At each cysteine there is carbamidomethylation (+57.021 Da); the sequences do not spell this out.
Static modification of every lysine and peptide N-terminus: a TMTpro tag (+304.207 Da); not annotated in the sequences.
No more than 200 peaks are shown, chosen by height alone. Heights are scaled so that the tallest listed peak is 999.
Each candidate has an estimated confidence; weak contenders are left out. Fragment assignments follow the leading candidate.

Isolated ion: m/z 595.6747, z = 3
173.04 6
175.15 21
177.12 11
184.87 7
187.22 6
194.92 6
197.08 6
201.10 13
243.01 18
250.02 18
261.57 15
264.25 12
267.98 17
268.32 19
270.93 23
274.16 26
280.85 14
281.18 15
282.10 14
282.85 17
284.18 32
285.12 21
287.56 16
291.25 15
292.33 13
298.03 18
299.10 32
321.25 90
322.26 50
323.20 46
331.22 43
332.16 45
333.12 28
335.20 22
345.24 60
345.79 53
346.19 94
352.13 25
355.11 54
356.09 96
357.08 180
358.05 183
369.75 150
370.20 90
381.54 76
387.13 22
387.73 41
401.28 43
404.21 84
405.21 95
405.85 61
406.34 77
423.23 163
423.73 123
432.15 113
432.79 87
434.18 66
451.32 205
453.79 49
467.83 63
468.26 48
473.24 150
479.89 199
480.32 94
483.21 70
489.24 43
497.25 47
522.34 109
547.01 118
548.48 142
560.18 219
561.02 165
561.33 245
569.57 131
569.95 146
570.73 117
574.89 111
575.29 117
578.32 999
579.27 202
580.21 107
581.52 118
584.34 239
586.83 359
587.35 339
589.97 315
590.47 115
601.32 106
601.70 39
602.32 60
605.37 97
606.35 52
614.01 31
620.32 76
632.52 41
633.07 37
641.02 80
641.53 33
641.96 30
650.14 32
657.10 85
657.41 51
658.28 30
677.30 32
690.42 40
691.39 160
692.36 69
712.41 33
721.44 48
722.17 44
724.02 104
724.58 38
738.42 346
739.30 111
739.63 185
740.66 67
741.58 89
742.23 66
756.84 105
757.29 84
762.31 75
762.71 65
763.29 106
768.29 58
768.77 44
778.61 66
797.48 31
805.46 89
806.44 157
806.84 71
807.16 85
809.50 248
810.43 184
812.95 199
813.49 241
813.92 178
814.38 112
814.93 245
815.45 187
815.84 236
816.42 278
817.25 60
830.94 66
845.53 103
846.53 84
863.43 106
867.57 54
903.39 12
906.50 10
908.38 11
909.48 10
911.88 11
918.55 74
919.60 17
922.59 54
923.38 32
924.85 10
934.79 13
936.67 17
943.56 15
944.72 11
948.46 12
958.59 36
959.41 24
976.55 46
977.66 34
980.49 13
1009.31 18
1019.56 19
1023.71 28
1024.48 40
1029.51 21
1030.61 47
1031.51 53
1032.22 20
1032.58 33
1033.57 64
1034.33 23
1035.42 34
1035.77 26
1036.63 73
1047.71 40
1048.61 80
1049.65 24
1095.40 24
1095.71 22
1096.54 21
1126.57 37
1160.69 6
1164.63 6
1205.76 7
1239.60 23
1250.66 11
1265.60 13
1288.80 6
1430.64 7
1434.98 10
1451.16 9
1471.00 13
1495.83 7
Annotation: 175.15 is y1 | 274.16 is y2 | 345.24 is y3 | 369.75 is y6²⁺ | 405.21 is y7²⁺ | 473.24 is y4 | 479.89 is b6-H2O²⁺ | 578.32 is b2 | 579.27 is b2 isotope | 589.97 is precursor-H2O³⁺ | 601.32 is y5 | 657.10 is b9²⁺ | 691.39 is b3 | 692.36 is b3 isotope | 738.42 is y6 | 739.30 is y6 isotope | 756.84 is b11²⁺ | 806.44 is b12²⁺ | 809.50 is y7 | 845.53 is b5-H2O | 863.43 is b5 | 922.59 is y8 | 976.55 is b6 | 977.66 is b6 isotope | 1023.71 is y9 | 1047.71 is b7
Hits:
  SWIATLAHQQAVR (prob. 0.99)
Modifications: only the fixed ones
Calculated mass: 1784.0018 Da
Share of listed intensity explained: 26%
Backbone bonds with an ion: 11 of 12
Organism: Streptomyces formicae
Observed mass: 1784.002 Da

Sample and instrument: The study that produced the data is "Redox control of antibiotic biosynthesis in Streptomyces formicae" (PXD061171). Source species: Streptomyces formicae. The proteins underwent trypsin digestion. Mass spectrometer: Orbitrap Eclipse. Fragmentation method: CID. Fragment m/z values are accurate only to about 0.5.